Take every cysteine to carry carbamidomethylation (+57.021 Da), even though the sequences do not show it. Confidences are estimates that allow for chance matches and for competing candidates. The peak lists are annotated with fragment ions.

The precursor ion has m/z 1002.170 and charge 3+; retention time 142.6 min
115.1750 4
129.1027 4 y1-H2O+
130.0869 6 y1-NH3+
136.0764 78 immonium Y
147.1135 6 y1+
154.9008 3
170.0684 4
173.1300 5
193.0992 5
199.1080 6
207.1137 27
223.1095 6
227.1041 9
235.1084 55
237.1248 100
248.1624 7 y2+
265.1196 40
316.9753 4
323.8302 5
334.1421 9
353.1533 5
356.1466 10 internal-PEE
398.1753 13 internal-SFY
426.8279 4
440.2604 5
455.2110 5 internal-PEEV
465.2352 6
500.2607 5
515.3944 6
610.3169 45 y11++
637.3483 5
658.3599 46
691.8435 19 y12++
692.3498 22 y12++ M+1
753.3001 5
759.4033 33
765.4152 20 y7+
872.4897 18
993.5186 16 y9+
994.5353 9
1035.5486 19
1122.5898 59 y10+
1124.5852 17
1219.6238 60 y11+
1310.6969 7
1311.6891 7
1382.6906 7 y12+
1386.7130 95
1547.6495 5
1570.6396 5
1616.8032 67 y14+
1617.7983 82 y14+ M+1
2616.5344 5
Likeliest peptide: PKVQVEYKGETKSFYPEEVSSMVLTK as its M+1 isotope (confidence 60%); or PKVQ(+0.98)VEYKGETKSFYPEEVSSMVLTK (confidence 25%)
Observed mass: 3003.488 Da (M+1 peak)

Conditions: The sample was taken from Homo sapiens. The sample: strain: HMEC; material: cell line. Proteins were subjected to digestion with trypsin. MS2 fragmentation method: HCD.